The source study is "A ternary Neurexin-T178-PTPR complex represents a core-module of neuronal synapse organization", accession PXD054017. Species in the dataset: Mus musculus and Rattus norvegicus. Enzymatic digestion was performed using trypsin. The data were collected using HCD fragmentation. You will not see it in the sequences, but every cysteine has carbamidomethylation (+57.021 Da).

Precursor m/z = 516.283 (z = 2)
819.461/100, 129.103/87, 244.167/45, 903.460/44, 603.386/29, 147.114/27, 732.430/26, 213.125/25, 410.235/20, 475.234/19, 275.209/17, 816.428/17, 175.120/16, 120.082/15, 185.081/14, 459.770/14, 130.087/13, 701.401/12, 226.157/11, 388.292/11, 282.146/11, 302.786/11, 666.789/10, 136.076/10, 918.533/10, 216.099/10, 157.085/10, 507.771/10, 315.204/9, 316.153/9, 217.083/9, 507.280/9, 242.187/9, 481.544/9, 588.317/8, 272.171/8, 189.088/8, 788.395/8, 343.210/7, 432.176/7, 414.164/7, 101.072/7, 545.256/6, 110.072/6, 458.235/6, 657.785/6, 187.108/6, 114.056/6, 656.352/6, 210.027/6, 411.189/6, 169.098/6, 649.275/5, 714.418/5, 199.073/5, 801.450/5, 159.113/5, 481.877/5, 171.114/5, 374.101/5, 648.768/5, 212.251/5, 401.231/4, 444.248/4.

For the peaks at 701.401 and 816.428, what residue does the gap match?
Measured gap 115.027 versus residue mass 115.027: a match to aspartate (D).

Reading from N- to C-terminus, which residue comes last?
K (lysine).

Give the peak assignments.
147.11: y1 +K
244.17: y2 +P
315.20: y3 +A
475.23: y4 +C
588.32: y5 +I
701.40: y6 +L
816.43: y7 +D
903.46: y8 +S
444.25: b4
788.40: b7 +ICA
129.10: y1-H2O
130.09: y1-NH3
226.16: y2-H2O
507.28: parent-H2O²⁺
507.77: parent-NH3²⁺
316.15: internal-SDL

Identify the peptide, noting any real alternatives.
KSDLICAPK
Probability: 0.99

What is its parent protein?
Coronin (Coro1c, A6J220, Rattus norvegicus), residues 419 to 427.

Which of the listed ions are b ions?
b4 and b7.

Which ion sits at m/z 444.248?
m/z 444.248 represents b4, namely the first 4 residues (KSDL), charge 1+.